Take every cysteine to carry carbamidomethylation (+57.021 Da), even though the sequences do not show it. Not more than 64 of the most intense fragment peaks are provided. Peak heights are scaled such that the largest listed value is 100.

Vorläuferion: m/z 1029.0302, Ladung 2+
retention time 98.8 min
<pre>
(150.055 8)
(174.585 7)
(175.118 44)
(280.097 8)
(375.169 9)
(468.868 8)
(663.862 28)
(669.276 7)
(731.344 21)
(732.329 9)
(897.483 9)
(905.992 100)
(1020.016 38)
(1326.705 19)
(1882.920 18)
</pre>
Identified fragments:
  175.118 y1
  375.169 b3
  663.862 y11^2
  731.344 b7
  897.483 y16-17^2
  905.992 y16^2
  1020.016 parent-18^2
  1326.705 y11
  1882.920 b17
First choice: MDKIGADFLYSVGTLRDR 60%
Measured neutral mass: 2056.046 Da

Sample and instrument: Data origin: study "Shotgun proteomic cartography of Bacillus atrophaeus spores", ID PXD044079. Sample organism: Bacillus atrophaeus ATCC 9372. Recorded for this sample: strain: ATCC 9372; material: spores; extract: SDS-PAGE single band, trypsin digest. Cleaved with trypsin. Instrument: Q Exactive HF.